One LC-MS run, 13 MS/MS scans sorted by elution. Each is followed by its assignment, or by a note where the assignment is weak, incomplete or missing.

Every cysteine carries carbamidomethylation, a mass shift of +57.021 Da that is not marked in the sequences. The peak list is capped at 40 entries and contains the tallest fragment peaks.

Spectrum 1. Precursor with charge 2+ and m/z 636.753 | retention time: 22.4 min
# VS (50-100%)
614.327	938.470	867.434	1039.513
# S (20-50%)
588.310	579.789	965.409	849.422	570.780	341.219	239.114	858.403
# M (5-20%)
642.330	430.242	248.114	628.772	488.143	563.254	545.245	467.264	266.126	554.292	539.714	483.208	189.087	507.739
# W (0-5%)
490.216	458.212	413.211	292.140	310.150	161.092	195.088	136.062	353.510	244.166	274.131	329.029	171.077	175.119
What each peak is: 341.219 (y3), 467.264 (y5-H3PO4), 554.292 (y6-H3PO4), 189.087 (b2), 490.216 (y4-H2O), 161.092 (a2), 244.166 (y2), 171.077 (b2-H2O)
Top candidate: TSEDTSSGS(ph)PPK (prob. 80%); TSEDTSS(ph)GSPPK (prob. 5%)
Same sequence; the site is what is uncertain.
From protein: Apoptosis inhibitor 5 (Api5, O35841) | Species: Mus musculus | Observed mass: 1271.491 Da

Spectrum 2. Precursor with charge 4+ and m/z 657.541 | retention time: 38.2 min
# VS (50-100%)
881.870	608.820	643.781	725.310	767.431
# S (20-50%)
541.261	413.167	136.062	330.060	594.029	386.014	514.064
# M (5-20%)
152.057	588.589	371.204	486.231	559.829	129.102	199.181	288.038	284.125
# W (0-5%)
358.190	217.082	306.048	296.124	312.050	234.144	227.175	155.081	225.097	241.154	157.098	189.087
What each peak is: 881.870 (y15-H3PO4^2), 643.781 (y11-H3PO4^2), 725.310 (y12-H3PO4^2), 767.431 (b7), 413.167 (internal-PGEE), 371.204 (y3), 486.231 (y4), 129.102 (y1-H2O), 199.181 (a2), 284.125 (internal-PGE), 358.190 (y6^2), 217.082 (internal-SE), 234.144 (y2), 227.175 (b2), 155.081 (internal-PG), 225.097 (internal-HS), 189.087 (internal-SE-CO)
Top candidate: LLKPGEEPSEYT(ph)DEEDTKDHSK (prob. 80%); LLKPGEEPSEYTDEEDT(ph)KDHSK (prob. 5%)
Same sequence; the site is what is uncertain.
From protein: Membrane-associated progesterone receptor component 2 (Pgrmc2, Q80UU9) | Species: Mus musculus | Observed mass: 2626.135 Da

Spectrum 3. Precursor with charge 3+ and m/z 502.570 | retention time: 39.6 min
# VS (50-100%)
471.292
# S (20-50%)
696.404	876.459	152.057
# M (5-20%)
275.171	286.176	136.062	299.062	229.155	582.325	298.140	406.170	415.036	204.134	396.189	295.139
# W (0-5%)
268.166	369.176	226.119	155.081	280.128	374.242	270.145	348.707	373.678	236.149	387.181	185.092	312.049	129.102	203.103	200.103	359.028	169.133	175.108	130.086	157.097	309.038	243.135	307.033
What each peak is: 471.292 (y5), 696.404 (y7), 275.171 (y3), 582.325 (y6-NH3), 298.140 (b3-H2O), 204.134 (y2), 268.166 (internal-PVA), 369.176 (b4-H2O), 226.119 (internal-PQ), 374.242 (y4), 348.707 (y7^2), 236.149 (y5^2), 185.092 (internal-TT-H2O), 129.102 (y1-H2O), 203.103 (internal-TT), 200.103 (internal-AQ), 175.108 (internal-TT-CO), 130.086 (y1-NH3)
Top candidate: (ac)-ATTAQQS(ph)PQPVAGK (prob. 80%)
Observed mass: 1504.688 Da

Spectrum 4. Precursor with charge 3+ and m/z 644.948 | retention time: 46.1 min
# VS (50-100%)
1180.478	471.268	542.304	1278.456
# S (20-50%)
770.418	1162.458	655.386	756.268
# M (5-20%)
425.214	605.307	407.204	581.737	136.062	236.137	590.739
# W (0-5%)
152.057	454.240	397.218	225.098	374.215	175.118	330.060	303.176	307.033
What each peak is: 1180.478 (b11-H3PO4), 471.268 (y4), 542.304 (y5), 1278.456 (b11), 770.418 (y7), 655.386 (y6), 425.214 (b4), 605.307 (b6-H2O), 407.204 (b4-H2O), 236.137 (y4^2), 590.739 (b11-H3PO4^2), 454.240 (y4-NH3), 397.218 (a4), 225.098 (b2), 374.215 (y3), 175.118 (y1), 303.176 (y2)
Top candidate: HSSLPTES(ph)DEDIAPAQR (prob. 65%); HSSLPT(ph)ESDEDIAPAQR (prob. 35%)
Same sequence; the site is what is uncertain.
From protein: AP-3 complex subunit delta-1 (Ap3d1, O54774) | Species: Mus musculus | Observed mass: 1931.822 Da

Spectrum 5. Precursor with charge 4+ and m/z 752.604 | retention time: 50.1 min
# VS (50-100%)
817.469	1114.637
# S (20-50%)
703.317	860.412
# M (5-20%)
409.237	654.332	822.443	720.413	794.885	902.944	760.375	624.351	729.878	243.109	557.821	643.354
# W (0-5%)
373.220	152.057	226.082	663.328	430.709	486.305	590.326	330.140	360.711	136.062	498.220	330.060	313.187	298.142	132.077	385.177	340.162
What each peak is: 817.469 (y7), 1114.637 (y10), 409.237 (y7^2), 720.413 (y6), 729.878 (y13^2), 243.109 (b2), 557.821 (y10^2), 643.354 (internal-PPHLPT), 373.220 (y3), 226.082 (b2-NH3), 486.305 (y4), 330.140 (b3), 360.711 (y6^2), 498.220 (internal-PAEAE), 298.142 (internal-PAE)
Top candidate: NQSPAEAEKPAASTS(ph)PSCPSLPPHLPTR (prob. 55%); NQSPAEAEKPAAS(ph)TSPSCPSLPPHLPTR (prob. 15%); NQS(ph)PAEAEKPAASTSPSCPSLPPHLPTR (prob. 10%); NQSPAEAEKPAAST(ph)SPSCPSLPPHLPTR (prob. 5%)
Same sequence; the site is what is uncertain.
Observed mass: 3006.387 Da

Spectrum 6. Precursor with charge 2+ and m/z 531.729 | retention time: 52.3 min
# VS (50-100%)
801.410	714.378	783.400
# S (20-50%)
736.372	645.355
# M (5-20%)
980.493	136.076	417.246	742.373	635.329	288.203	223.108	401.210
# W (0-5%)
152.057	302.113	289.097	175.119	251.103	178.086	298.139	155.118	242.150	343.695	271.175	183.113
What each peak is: 801.410 (y7-H3PO4), 714.378 (y6-H3PO4), 645.355 (y5), 136.076 (imm(Y)), 417.246 (y3), 288.203 (y2), 223.108 (a2), 401.210 (y7-H3PO4^2), 175.119 (y1), 251.103 (b2), 271.175 (y2-NH3)
Top candidate: YSS(ph)LDELR (prob. 99%)
Modifications: phosphorylation on S3 | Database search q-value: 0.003 | From protein: Gag protein (gag, Q7TQ39) | Species: Mus musculus | Observed mass: 1061.443 Da

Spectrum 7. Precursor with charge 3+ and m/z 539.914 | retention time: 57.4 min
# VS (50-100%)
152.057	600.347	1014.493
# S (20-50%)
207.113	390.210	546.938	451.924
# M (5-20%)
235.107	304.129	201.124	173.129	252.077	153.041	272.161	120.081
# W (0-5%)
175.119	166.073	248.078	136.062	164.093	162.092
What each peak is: 600.347 (y5), 1014.493 (y10-H3PO4), 207.113 (a2), 390.210 (y3), 235.107 (b2), 304.129 (b3-H2O), 201.124 (internal-SL), 173.129 (internal-SL-CO), 272.161 (internal-SLA), 120.081 (imm(F)), 175.119 (y1)
Top candidate: SFSLASSGNS(ph)PISQR (prob. 70%); SFSLASS(ph)GNSPISQR (prob. 15%)
Same sequence; the site is what is uncertain.
From protein: Oxysterol-binding protein-related protein 11 (Osbpl11, Q8CI95) | Species: Mus musculus | Observed mass: 1616.720 Da

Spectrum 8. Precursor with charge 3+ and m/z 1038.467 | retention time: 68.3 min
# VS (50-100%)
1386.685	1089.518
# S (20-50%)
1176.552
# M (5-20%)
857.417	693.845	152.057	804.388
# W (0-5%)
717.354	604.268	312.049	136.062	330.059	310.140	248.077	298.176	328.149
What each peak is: 1386.685 (y13), 1089.518 (y10), 1176.552 (y11), 857.417 (y16^2), 693.845 (y13^2), 804.388 (y7), 717.354 (y6), 604.268 (y5), 310.140 (internal-PTE-H2O), 298.176 (internal-PLS), 328.149 (internal-PTE)
Top candidate: S(ph)NSVDTGPSSSLSTPTEPLSPTSSLGEERN (prob. 10%); SNSVDTGPSSSLST(ph)PTEPLSPTSSLGEERN (prob. 10%); SNS(ph)VDTGPSSSLSTPTEPLSPTSSLGEERN (prob. 10%); SNSVDTGPSSSLS(ph)TPTEPLSPTSSLGEERN (prob. 5%)
Same sequence; the site is what is uncertain.
Observed mass: 3112.379 Da

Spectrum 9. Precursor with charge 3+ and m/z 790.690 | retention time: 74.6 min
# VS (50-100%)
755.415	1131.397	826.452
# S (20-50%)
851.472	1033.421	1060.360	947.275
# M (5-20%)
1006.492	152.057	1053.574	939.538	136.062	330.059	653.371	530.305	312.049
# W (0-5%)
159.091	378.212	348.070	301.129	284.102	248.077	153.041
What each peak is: 755.415 (y7), 1131.397 (b9), 826.452 (y8), 1033.421 (b9-H3PO4), 1060.360 (b8), 947.275 (b7), 1053.574 (y10), 939.538 (y9), 530.305 (y5), 159.091 (imm(W)), 378.212 (y7^2), 301.129 (internal-WN)
Top candidate: RYDS(ph)DDDLAWNIAPQGLQGR (prob. 80%); RY(ph)DSDDDLAWNIAPQGLQGR (prob. 10%)
Same sequence; the site is what is uncertain.
From protein: Integral membrane protein GPR137B (Q8C7F6) | Species: Mus musculus | Observed mass: 2369.048 Da

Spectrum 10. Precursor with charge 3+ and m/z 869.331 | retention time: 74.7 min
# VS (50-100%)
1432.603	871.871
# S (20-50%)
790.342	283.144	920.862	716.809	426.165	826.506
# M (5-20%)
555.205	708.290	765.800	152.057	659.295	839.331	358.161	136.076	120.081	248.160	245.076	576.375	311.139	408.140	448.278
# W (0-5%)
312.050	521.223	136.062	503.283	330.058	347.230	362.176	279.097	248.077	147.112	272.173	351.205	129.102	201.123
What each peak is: 283.144 (a2), 920.862 (y15-H3PO4^2), 426.165 (b3), 555.205 (b4), 708.290 (y12-H3PO4^2), 765.800 (y13-H3PO4^2), 839.331 (y14-H3PO4^2), 358.161 (internal-DEI), 136.076 (imm(Y)), 120.081 (imm(F)), 248.160 (y2), 576.375 (y5), 311.139 (b2), 408.140 (internal-YDE), 448.278 (y4), 521.223 (internal-YDEI), 347.230 (y3), 147.112 (y1), 129.102 (y1-H2O)
Top candidate: FYDEIYFDS(ph)DS(ph)EDEDKTVTK (prob. 98%)
Modifications: phosphorylation on S9 and phosphorylation on S11 | From protein: E2F-associated phosphoprotein (Eapp, Q5BU09) | Species: Mus musculus | Observed mass: 2604.971 Da

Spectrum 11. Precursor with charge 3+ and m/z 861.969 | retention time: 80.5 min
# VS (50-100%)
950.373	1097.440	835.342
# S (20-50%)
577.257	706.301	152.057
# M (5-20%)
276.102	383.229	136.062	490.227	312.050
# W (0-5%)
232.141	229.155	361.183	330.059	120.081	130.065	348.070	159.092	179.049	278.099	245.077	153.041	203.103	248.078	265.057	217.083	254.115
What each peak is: 950.373 (y8), 1097.440 (y9), 835.342 (y7), 577.257 (y5), 706.301 (y6), 490.227 (y4), 232.141 (y2), 361.183 (y3), 120.081 (imm(F)), 159.092 (imm(W)), 245.077 (internal-ED), 203.103 (a2), 217.083 (internal-ES)
Top candidate: TEDGGWEWS(ph)DDEFDEESEEGR (prob. 60%); T(ph)EDGGWEWSDDEFDEESEEGR (prob. 30%)
Same sequence; the site is what is uncertain.
Observed mass: 2582.885 Da

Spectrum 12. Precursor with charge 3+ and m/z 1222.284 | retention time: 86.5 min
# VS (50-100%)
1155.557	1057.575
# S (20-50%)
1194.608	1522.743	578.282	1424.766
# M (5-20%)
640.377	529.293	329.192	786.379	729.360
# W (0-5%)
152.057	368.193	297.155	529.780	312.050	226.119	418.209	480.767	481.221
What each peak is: 1155.557 (y11), 1057.575 (y11-H3PO4), 1194.608 (b13), 1522.743 (y15), 578.282 (y11^2), 1424.766 (y15-H3PO4), 640.377 (y6), 529.293 (y11-H3PO4^2), 329.192 (y3), 786.379 (b9), 729.360 (b8), 368.193 (internal-PQAA), 297.155 (internal-PQA), 226.119 (internal-PQ), 480.767 (y10-H3PO4^2)
Top candidate: SPPAAAAYGPPLTPQPSPLSELPQAAPPPGS(ph)PTLPGR (prob. 90%)
Modifications: phosphorylation on S31 | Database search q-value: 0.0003 | From protein: Myocardin-related transcription factor A (Mrtfa, Q8K4J6) | Species: Mus musculus | Observed mass: 3663.830 Da

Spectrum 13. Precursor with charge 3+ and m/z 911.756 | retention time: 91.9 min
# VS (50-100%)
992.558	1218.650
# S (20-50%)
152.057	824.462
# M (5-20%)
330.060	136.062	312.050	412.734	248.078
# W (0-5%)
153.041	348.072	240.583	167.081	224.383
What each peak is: 992.558 (y10), 1218.650 (y12), 824.462 (y8), 412.734 (y8^2)
Top candidate: LFGTS(ph)PAAEVTPS(ph)PPEPAPALEAPAR (prob. 25%); LFGTS(ph)PAAEVT(ph)PSPPEPAPALEAPAR (prob. 15%); LFGTSPAAEVT(ph)PS(ph)PPEPAPALEAPAR (prob. 10%)
Same sequence; the site is what is uncertain.
Observed mass: 2732.246 Da

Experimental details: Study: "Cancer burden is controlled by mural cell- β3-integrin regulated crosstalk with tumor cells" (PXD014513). The sample was obtained from Mus musculus. The study asks how beta3-integrin on mural cells (pericytes) controls paracrine crosstalk with tumor cells. Phosphoproteomes were compared between wild-type and beta3-integrin-null pericytes, and between B16F0 melanoma cells treated for 24 hours with conditioned medium from wild-type or beta3-integrin-null pericytes. Lysis in 8 M urea, dilution to 2 M with HEPES, trypsin digestion, Oasis-HLB desalting, TiO2 phosphopeptide enrichment; LC-MS/MS on Q Exactive Plus. Experimental condition: extract: TiO2 phosphopeptide enrichment. Proteolysis was carried out with trypsin. Data were collected on Q Exactive Plus.